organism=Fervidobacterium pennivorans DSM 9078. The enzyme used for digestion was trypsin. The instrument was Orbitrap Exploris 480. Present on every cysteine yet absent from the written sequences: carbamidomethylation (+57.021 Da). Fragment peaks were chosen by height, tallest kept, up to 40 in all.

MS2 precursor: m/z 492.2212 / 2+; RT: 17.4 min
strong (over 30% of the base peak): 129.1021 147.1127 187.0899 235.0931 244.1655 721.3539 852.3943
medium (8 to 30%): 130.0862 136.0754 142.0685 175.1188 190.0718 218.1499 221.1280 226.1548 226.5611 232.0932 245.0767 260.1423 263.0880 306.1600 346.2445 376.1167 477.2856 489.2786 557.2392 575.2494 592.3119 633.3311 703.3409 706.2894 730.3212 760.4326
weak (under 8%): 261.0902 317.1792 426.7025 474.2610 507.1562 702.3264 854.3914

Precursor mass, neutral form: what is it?
(m/z − 1.00728) × 2 = 982.428 Da.

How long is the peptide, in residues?
8 residues.

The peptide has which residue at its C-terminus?
Residue: lysine (K).

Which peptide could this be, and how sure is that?
#1 MMEDMKAK [99%]

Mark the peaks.
* 129.1021 = y1-H2O
* 130.0862 = y1-NH3
* 147.1127 = y1
* 218.1499 = y2
* 235.0931 = a2
* 245.0767 = b2-H2O
* 263.0880 = b2
* 346.2445 = y3
* 376.1167 = internal-MED
* 426.7025 = y7++
* 477.2856 = y4
* 507.1562 = b4
* 592.3119 = y5
* 703.3409 = y6-H2O
* 721.3539 = y6
* 852.3943 = y7

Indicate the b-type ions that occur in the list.
b2 and b4.

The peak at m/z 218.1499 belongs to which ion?
The ion y2 gives the peak at m/z 218.1499; it corresponds to the last 2 residues (AK), charge 1+.

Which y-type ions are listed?
y1, y2, y3, y4, y5, y6 and y7.